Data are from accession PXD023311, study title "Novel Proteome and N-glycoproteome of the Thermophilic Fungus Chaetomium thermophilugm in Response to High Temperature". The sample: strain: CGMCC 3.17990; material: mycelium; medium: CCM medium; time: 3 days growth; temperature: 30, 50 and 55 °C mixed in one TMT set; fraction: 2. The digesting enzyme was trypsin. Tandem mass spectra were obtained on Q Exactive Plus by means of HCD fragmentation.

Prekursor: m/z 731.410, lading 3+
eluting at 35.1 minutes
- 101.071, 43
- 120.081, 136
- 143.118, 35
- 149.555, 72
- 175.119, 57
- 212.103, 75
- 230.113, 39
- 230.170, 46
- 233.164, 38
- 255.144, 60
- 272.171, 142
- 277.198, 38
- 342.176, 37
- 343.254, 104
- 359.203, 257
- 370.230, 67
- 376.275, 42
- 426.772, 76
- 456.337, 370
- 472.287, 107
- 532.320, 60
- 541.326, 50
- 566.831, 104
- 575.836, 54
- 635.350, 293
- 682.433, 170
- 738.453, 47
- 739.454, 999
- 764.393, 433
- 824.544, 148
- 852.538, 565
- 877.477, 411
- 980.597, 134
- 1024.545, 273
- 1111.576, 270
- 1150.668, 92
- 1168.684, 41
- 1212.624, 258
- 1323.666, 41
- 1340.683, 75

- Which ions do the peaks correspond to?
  [(175.119, "y1"), (272.171, "y2"), (359.203, "y3"), (472.287, "y4"), (635.350, "y5"), (764.393, "y6"), (877.477, "y7"), (1024.545, "y8"), (1111.576, "y9"), (1212.624, "y10"), (1340.683, "y11"), (343.254, "b1"), (456.337, "b2"), (682.433, "b4"), (739.454, "b5"), (852.538, "b6"), (980.597, "b7"), (1168.684, "b9"), (255.144, "y2-NH3"), (342.176, "y3-NH3"), (1323.666, "y11-NH3"), (1150.668, "b9-H2O"), (824.544, "a6"), (212.103, "internal-QT-H2O"), (230.113, "internal-QT"), (101.071, "imm Q"), (120.081, "imm F"), (230.170, "whole tag")]

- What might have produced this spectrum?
  [+229.1629]-ILPEGIQTSFIEYLSPR
Confidence in the match: very strong

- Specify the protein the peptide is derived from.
  Nifu-like protein (CTHT_0002160, G0RZ94, Chaetomium thermophilum), residues 93 to 109.

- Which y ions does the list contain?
  y1, y2, y3, y4, y5, y6, y7, y8, y9, y10 and y11.

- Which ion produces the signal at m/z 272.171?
  For m/z 272.171, the assignment is y2: the last 2 residues (PR), charge 1+.

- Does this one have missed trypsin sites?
  No, none.